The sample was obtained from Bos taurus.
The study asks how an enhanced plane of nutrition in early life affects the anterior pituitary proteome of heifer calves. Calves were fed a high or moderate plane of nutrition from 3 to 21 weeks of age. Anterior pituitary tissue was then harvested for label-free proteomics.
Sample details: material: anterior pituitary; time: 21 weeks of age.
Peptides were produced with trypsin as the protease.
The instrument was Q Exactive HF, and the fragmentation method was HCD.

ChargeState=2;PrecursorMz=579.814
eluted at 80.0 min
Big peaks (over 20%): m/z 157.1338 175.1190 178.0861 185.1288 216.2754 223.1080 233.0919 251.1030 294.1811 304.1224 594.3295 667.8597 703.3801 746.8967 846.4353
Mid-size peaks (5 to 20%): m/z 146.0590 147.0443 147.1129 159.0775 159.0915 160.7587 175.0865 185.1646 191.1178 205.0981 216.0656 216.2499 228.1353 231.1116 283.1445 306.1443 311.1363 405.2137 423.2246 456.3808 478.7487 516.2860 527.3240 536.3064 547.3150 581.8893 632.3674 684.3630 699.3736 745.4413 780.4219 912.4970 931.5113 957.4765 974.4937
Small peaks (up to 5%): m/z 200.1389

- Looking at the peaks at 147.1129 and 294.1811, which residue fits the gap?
  For a gap of 147.0682, the match is phenylalanine (F), with residue mass 147.0684.

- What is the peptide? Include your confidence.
  AIQFYLEFK - confident

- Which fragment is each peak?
  m/z 147.1129: y1
m/z 157.1338: a2
m/z 185.1288: b2
m/z 294.1811: y2
m/z 405.2137: y3-H2O
m/z 423.2246: y3
m/z 478.7487: y7-H2O^2
m/z 536.3064: y4
m/z 699.3736: y5
m/z 846.4353: y6
m/z 957.4765: y7-NH3
m/z 974.4937: y7

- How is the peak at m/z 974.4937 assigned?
  The peak at m/z 974.4937 is y7: the last 7 residues (QFYLEFK), charge 1+.

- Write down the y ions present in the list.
  y1, y2, y3, y4, y5, y6 and y7.

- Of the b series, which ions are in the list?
  b2.

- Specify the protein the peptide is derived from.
  Clathrin heavy chain 1 (CLTC, P49951), residues 1407 to 1415.